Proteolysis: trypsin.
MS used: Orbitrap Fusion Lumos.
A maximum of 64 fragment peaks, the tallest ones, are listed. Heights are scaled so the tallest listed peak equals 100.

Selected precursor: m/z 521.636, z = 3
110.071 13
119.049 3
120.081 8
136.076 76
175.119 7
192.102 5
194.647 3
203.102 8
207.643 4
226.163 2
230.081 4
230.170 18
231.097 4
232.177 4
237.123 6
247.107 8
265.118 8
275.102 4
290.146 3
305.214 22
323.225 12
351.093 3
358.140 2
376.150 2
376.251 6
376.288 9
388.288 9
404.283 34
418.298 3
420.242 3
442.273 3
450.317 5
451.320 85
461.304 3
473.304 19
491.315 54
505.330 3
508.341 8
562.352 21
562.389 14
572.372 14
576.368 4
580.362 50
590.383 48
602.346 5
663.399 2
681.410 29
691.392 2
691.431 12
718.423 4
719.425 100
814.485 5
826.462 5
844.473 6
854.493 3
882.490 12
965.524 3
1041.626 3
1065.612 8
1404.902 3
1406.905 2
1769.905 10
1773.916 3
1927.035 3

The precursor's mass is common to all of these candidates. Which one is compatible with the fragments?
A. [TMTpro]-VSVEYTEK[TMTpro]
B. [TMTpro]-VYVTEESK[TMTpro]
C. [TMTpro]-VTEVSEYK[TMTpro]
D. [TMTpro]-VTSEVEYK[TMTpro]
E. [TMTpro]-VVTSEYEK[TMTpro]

A. For the b and y ions, the match counts are 10 for A, 3 for B, 4 for C, 4 for D and 5 for E.

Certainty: almost certain
Annotation: b4 at 719.425, y1 at 451.320, immonium Y at 136.076, b2 at 491.315, y2 at 580.362, b3 at 590.383, b1 at 404.283, y3 at 681.410, tag ion at 305.214, y2-H2O at 562.352, b2-H2O at 473.304, a3 at 562.389, b3-H2O at 572.372, a4 at 691.431, b5 at 882.490, a1 at 376.288, TE-CO internal at 203.102, YT internal at 265.118, YT-H2O internal at 247.107, y4 at 844.473, YT-CO internal at 237.123, y4-H2O at 826.462, TE internal at 231.097, a5 at 854.493, b6-H2O at 965.524, y1++ at 226.163, y3-H2O at 663.399